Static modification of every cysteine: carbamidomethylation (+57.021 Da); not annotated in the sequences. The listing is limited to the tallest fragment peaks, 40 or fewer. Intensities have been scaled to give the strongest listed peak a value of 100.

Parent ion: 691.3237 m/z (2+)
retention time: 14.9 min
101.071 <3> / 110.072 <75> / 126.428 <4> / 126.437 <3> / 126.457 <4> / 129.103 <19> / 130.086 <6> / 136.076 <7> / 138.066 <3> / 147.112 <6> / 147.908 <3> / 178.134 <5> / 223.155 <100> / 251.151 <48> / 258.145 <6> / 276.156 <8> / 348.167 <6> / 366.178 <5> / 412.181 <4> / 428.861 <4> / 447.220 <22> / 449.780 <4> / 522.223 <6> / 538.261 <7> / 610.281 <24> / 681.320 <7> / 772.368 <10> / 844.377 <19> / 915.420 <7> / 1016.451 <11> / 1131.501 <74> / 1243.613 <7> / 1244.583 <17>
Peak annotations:
y1 +K: 147.112
y2 +E: 276.156
y4 +GN: 447.220
y5 +Y: 610.281
y6 +A: 681.320
y7 +Y: 844.377
y8 +A: 915.420
y10 +DT: 1131.501
y11 +I: 1244.583
b2 +HI: 251.151
b3 +D: 366.178
b5 +TA: 538.261
b7 +YA: 772.368
y1-H2O: 129.103
y1-NH3: 130.086
y2-H2O: 258.145
b3-H2O: 348.167
a2: 223.155
imm H: 110.072
imm Y: 136.076
Proposed sequence: HIDTAYAYGNEK, 99%
Modified residues: none
Cleavages seen: 10 of 11
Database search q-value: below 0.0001
Termini: one end was not made by the enzyme

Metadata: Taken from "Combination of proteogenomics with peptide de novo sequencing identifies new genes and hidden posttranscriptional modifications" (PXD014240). The sample was taken from Sordaria macrospora. Sample details: strain: R19027 (wild type); genotype: wild type; genome: PRJNA391581; material: mycelium; time: 7 days; medium: BMM liquid medium; method: trypsin digestion, pH 8. The digestion used trypsin.